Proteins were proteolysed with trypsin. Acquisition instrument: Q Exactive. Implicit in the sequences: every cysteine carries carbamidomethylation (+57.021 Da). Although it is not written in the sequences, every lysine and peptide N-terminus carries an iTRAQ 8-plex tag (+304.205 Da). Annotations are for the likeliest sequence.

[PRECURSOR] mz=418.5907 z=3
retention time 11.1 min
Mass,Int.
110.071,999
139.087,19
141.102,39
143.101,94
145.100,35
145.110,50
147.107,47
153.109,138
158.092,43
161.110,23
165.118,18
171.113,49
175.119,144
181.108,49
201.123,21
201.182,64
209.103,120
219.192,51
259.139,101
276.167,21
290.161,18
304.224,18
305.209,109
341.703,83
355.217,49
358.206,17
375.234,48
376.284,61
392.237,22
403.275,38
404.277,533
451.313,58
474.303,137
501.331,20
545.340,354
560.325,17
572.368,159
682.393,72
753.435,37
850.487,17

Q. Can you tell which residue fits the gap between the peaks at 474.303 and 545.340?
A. The gap amounts to 71.037; the matching residue is alanine (A) at residue mass 71.037.

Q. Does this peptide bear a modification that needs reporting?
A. No, nothing to report.

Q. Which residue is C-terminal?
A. Arginine, symbol R.

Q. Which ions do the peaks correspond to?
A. 175.119 (y1 +R), 276.167 (y2 +T), 375.234 (y3 +V), 474.303 (y4 +V), 545.340 (y5 +A), 682.393 (y6 +H), 341.703 (y6++), 753.435 (y7 +A), 850.487 (y8 +P), 404.277 (b1 +V), 501.331 (b2 +P), 572.368 (b3 +A), 355.217 (b4++ +H), 158.092 (y1-NH3), 259.139 (y2-NH3), 358.206 (y3-NH3), 376.284 (a1), 171.113 (int. AV), 181.108 (int. AH-CO), 201.123 (int. VT), 209.103 (int. AH), 110.071 (imm. H)

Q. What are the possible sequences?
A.
1. VPAHAVVTR (very strong)

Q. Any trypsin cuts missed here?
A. None were missed.